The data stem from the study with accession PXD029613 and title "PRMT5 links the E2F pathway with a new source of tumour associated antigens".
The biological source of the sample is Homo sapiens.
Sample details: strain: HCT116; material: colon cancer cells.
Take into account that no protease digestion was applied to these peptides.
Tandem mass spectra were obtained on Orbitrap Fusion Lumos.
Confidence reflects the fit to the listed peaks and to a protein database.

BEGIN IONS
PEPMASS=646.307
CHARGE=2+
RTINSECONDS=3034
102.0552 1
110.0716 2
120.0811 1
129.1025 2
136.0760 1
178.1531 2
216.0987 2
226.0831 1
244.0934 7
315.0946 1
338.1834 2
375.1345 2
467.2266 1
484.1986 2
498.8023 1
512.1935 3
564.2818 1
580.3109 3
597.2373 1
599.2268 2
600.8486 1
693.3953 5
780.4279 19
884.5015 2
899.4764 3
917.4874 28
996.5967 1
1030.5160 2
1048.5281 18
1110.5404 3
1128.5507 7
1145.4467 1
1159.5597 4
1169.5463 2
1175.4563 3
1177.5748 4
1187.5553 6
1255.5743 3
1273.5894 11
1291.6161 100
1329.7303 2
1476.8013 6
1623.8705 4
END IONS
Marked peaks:
  102.0552 immonium E
  110.0716 immonium H
  136.0760 immonium Y
  216.0987 a2
  226.0831 b2-18
  244.0934 b2
  338.1834 y2
  375.1345 b3
  467.2266 y3
  484.1986 a4
  512.1935 b4
  580.3109 y4
  599.2268 b5
  693.3953 y5
  780.4279 y6
  899.4764 y7-18
  917.4874 y7
  1030.5160 y8-18
  1048.5281 y8
  1110.5404 b9
  1159.5597 y9-18
  1177.5748 y9
  1291.6161 precursor
Interpretation: NEMHSLLERY
Confidence: 99%
Other contenders: none
Modifications: none; Monoisotopic mass: 1290.6027 Da; Intensity explained: 79%; Bond coverage: 9 of 9; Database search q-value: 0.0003; Protein: Protein NEDD1 (NEDD1, Q8NHV4); Location: 627-636; Organism: Homo sapiens; Measured neutral mass: 1290.599 Da